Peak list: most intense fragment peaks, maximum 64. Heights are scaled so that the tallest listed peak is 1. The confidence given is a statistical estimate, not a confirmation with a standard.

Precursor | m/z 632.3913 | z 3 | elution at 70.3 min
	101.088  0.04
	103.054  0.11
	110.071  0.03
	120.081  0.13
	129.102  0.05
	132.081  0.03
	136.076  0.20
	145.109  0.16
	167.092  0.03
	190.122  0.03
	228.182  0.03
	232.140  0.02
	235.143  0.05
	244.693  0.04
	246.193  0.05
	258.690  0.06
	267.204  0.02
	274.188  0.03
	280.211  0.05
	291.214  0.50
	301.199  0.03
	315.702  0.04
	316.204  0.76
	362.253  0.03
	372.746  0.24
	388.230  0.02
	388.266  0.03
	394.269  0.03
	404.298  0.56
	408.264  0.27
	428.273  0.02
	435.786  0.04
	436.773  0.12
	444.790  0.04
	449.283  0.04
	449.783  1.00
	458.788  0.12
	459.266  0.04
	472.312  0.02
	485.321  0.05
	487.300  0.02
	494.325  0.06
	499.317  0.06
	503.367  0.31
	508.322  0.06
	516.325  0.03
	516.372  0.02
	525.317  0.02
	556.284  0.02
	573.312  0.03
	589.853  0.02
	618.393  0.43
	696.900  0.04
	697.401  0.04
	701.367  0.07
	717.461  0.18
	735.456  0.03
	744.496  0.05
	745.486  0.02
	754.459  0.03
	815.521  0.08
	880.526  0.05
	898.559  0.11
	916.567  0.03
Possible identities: {"[+144.1021]-VK[+144.1021]DLATVYVDVLK[+144.1021]": 0.99}
Mods: an iTRAQ 4-plex tag on the N-terminus, an iTRAQ 4-plex tag on K2 and an iTRAQ 4-plex tag on K13
Elemental formula: C80[13C]9H151N18[15N]3O23
Calculated mass: 1894.1505 Da
Explained intensity: 77%
Bonds covered: 11 of 12
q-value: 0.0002
Source protein: Apolipoprotein A-I (APOA1, P02647)
Fragment assignments: 291.214 (y(1)); 404.298 (y(2)); 503.367 (y(3)); 618.393 (y(4)); 717.461 (y(5)); 880.526 (y(6)); 516.372 (b(2)); 258.690 (b(2)(2+)); 316.204 (b(3)(2+)); 372.746 (b(4)(2+)); 815.521 (b(5)); 408.264 (b(5)(2+)); 916.567 (b(6)); 458.788 (b(6)(2+)); 508.322 (b(7)(2+)); 589.853 (b(8)(2+)); 696.900 (b(10)(2+)); 274.188 (y(1)-NH3); 898.559 (b(6)-H2O); 449.783 (b(6)-H2O(2+)); 499.317 (b(7)-H2O(2+)); 388.230 (internal K[+144.1021]D); 136.076 (imm(Y)); 145.109 (whole tag); 697.401 (b(10)(2+) 13C)

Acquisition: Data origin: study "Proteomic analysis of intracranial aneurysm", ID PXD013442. Source organism: Homo sapiens. Sample conditions: material: brain vessel tissue; groups in itraq mix: control and three intracranial aneurysm subgroups (pooled). Enzyme used for proteolysis: trypsin. Fragmentation was carried out by HCD, with LTQ Orbitrap as the instrument.